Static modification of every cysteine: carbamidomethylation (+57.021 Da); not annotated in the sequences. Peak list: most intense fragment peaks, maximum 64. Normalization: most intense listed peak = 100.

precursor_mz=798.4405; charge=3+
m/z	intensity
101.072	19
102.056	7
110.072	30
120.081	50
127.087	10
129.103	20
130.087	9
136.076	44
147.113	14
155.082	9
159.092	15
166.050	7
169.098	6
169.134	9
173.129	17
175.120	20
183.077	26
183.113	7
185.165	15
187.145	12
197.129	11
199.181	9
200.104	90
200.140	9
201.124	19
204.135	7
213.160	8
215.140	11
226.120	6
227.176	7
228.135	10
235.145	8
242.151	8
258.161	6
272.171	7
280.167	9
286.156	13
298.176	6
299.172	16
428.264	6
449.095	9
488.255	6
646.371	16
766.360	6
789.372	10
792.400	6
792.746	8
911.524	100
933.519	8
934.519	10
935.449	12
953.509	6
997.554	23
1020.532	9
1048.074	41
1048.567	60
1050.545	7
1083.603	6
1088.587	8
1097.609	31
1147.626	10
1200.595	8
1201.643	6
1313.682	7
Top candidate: AQVTGDPGAVLWLEEIRQGVVR
Assignment confidence: tentative, 60%
Other candidates: none of these (tentative, 40%)
Precursor neutral mass: 2392.300 Da
Peaks accounted for: 101.072 -> imm(Q) | 102.056 -> imm(E) | 159.092 -> imm(W) | 175.120 -> y1+ | 183.077 -> b2-NH3+ | 200.104 -> b2+ | 226.120 -> int. PGA | 228.135 -> int. GAV | 299.172 -> b3+ | 911.524 -> y16++ | 997.554 -> y18++ | 1048.074 -> y19++ | 1048.567 -> y19++ isotope | 1097.609 -> y20++

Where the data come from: The sample was taken from Homo sapiens. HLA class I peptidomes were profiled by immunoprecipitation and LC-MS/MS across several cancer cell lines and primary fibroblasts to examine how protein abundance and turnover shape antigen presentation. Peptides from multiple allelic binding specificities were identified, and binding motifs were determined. Sample details: material: cells; extract: HLA class I bound peptides (immunoprecipitation); fraction: SCX fraction 3. Note that fragmentation was by HCD.